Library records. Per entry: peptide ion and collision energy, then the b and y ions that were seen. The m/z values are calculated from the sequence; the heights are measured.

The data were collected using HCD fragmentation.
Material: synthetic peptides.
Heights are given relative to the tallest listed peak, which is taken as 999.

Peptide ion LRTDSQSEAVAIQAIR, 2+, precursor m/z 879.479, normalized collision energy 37
175.119/876 <y1>
270.192/134 <b2>
359.240/206 <y3>
459.220/124 <b8++>
486.267/896 <b4>
487.299/144 <y4>
494.738/175 <b9++>
544.273/93 <b10++>
671.420/360 <y6>
770.488/258 <y7>
841.525/422 <y8>
917.432/196 <b8>
970.568/237 <y9>
988.469/381 <b9>
1057.600/556 <y10>
1087.538/134 <b10>
1158.575/484 <b11>
1185.659/237 <y11>
1271.659/134 <b12>
1272.691/999 <y12>
1470.755/196 <b14>
1488.765/443 <y14>

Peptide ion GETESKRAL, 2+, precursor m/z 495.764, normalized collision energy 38
132.102/310 <y1>
187.071/500 <b2>
203.139/40 <y2>
287.687/90 <y5++>
288.119/100 <b3>
359.240/180 <y3>
402.732/180 <y7++>
430.217/50 <b8++>
487.335/170 <y4>
574.367/999 <y5>
703.410/539 <y6>
804.457/699 <y7>

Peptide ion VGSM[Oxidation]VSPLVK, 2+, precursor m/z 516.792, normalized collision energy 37
147.113/569 <y1>
157.097/420 <b2>
244.129/180 <b3>
246.181/430 <y2>
359.265/70 <y3>
391.165/170 <b4>
395.231/180 <y7++>
438.747/100 <y8++>
456.318/939 <y4>
467.257/30 <y9++>
490.233/20 <b5>
543.350/999 <y5>
577.265/40 <b6>
642.419/919 <y6>
674.318/30 <b7>
787.402/80 <b8>
789.454/180 <y7>
876.486/100 <y8>
933.507/400 <y9>

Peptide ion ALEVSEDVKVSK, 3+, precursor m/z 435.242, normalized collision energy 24
147.113/42 <y1>
185.128/421 <b2>
234.145/84 <y2>
280.692/84 <y5++>
314.171/84 <b3>
333.213/74 <y3>
338.205/21 <y6++>
402.727/53 <y7++>
446.243/515 <y8++>
461.308/63 <y4>
495.777/568 <y9++>
560.298/999 <y10++>
560.377/74 <y5>
616.840/116 <y11++>
675.404/147 <y6>
804.446/105 <y7>
891.478/515 <y8>
990.547/32 <y9>

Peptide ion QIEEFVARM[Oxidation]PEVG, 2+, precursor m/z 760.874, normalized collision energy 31
175.108/261 <y2>
242.150/806 <b2>
304.150/57 <y3>
371.193/318 <b3>
401.203/579 <y4>
500.235/261 <b4>
548.238/91 <y5>
560.776/68 <b9++>
647.304/170 <b5>
673.824/148 <b11++>
704.340/431 <y6>
723.358/45 <b12++>
775.377/999 <y7>
874.445/783 <y8>
973.510/806 <b8>
1021.514/590 <y9>
1120.546/307 <b9>
1150.556/431 <y10>
1279.599/829 <y11>

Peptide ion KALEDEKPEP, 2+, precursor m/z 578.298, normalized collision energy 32
116.071/979 <y1>
200.139/280 <b2>
245.113/160 <y2>
313.223/160 <b3>
342.166/500 <y3>
442.266/140 <b4>
456.245/140 <b8++>
470.261/120 <y4>
520.767/999 <b9++>
557.293/380 <b5>
599.304/200 <y5>
686.336/260 <b6>
714.330/160 <y6>
814.430/619 <b7>
843.373/180 <y7>
956.457/260 <y8>
1027.494/240 <y9>
1040.526/360 <b9>

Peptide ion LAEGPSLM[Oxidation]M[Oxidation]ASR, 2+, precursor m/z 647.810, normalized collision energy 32
175.119/280 <y1>
185.128/869 <b2>
262.151/300 <y2>
314.171/120 <b3>
333.188/120 <y3>
370.675/70 <y6++>
371.193/90 <b4>
414.191/20 <y7++>
462.717/999 <y8++>
468.245/10 <b5>
480.223/270 <y4>
491.228/679 <y9++>
555.277/20 <b6>
555.750/110 <y10++>
591.268/120 <y11++>
627.259/559 <y5>
668.361/20 <b7>
740.343/220 <y6>
815.397/20 <b8>
827.375/250 <y7>
924.428/519 <y8>
962.432/190 <b9>
981.449/579 <y9>
1033.469/220 <b10>
1110.492/270 <y10>
1120.501/140 <b11>
1181.529/70 <y11>

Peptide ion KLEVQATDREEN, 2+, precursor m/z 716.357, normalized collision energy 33
133.061/146 <y1>
242.186/463 <b2>
371.229/609 <b3>
470.297/414 <b4>
521.288/73 <b9++>
547.247/463 <y4>
585.809/122 <b10++>
598.356/146 <b5>
650.331/463 <b11++>
662.274/195 <y5>
669.393/122 <b6>
763.322/512 <y6>
770.441/24 <b7>
834.359/975 <y7>
885.468/98 <b8>
962.417/902 <y8>
1061.486/756 <y9>
1190.528/999 <y10>
1303.612/439 <y11>

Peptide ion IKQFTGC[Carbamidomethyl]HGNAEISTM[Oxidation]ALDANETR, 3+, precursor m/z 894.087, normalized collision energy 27
175.119/110 <y1>
242.186/260 <b2>
276.167/170 <y2>
370.245/230 <b3>
405.209/80 <y3>
519.252/180 <y4>
569.264/80 <y10++>
572.272/110 <b10++>
590.289/529 <y5>
607.790/150 <b11++>
612.780/100 <y11++>
672.312/999 <b12++>
705.316/699 <y6>
728.854/729 <b13++>
772.370/250 <b14++>
818.400/579 <y7>
822.894/140 <b15++>
835.413/90 <b7>
889.437/809 <y8>
896.411/210 <b16++>
931.930/270 <b17++>
972.472/320 <b8>
988.472/100 <b18++>
1031.949/130 <y19++>
1036.473/400 <y9>
1082.473/210 <y20++>
1137.521/360 <y10>
1138.525/250 <b21++>
1156.008/310 <y21++>
1214.573/80 <b11>
1220.037/340 <y22++>
1224.552/749 <y11>
1337.637/170 <y12>
1343.616/200 <b12>
1456.700/130 <b13>
1537.716/80 <y14>

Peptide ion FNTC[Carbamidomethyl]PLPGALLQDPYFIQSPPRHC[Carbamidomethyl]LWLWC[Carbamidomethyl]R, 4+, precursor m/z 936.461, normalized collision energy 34
175.119/80 <y1>
262.119/170 <b2>
335.150/10 <y2>
363.166/90 <b3>
521.229/20 <y3>
523.197/60 <b4>
620.250/20 <b5>
634.313/20 <y4>
733.334/70 <b6>
742.364/30 <y10++>
772.715/10 <y17+++>
790.890/180 <y11++>
820.392/30 <y5>
834.406/190 <y12++>
887.408/40 <b8>
898.435/260 <y13++>
933.476/20 <y6>
954.977/240 <y14++>
958.445/110 <b9>
1004.170/30 <y24+++>
1028.511/220 <y15++>
1071.529/80 <b10>
1110.043/80 <y16++>
1127.560/20 <y27+++>
1158.569/999 <y17++>
1184.613/20 <b11>
1216.083/140 <y18++>
1230.566/40 <y8>
1280.112/110 <y19++>
1336.654/70 <y20++>
1393.196/20 <y21++>
1428.715/20 <y22++>

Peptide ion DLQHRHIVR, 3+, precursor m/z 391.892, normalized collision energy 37
175.119/999 <y1>
229.118/60 <b2>
262.669/80 <y4++>
274.187/250 <y2>
340.719/170 <y5++>
387.271/290 <y3>
409.249/539 <y6++>
473.278/320 <y7++>
524.330/450 <y4>
529.820/40 <y8++>
650.337/30 <b5>